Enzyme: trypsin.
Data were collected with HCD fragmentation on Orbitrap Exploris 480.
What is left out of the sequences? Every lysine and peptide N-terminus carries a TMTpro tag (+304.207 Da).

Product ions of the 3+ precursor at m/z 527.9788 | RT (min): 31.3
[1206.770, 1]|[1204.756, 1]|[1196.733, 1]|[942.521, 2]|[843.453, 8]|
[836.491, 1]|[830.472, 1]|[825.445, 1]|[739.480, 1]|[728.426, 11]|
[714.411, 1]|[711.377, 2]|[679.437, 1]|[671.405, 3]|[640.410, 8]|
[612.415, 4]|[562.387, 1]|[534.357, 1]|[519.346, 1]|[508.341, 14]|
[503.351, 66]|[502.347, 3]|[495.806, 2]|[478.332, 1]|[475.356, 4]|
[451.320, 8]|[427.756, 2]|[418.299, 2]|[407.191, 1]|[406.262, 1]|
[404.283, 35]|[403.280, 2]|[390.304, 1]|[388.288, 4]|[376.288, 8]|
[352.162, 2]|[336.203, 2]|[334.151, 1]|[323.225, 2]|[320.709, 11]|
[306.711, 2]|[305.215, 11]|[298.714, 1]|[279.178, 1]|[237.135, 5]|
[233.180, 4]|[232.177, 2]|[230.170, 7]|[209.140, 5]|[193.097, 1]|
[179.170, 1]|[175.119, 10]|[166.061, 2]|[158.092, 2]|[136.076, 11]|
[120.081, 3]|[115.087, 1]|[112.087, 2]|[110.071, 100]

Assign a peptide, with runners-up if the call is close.
#1 VVHVN[+0.9840]GYGK: almost certain

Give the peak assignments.
451.320 = y1; 508.341 = y2; 671.405 = y3; 336.203 = y3++; 728.426 = y4; 843.453 = y5; 942.521 = y6; 404.283 = b1; 503.351 = b2; 640.410 = b3; 320.709 = b3++; 739.480 = b4; 427.756 = b5++; 836.491 = b5-H2O; 376.288 = a1; 475.356 = a2; 612.415 = a3; 209.140 = int VH-CO; 237.135 = int VH; 352.162 = int HVN[+0.9840]; 110.071 = H immonium; 136.076 = Y immonium; 305.215 = tag ion

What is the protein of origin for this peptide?
Dihydrolipoyl dehydrogenase, mitochondrial (DLD, P09622), residues 147 to 155.

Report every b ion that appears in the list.
b1, b2, b3, b4 and b5.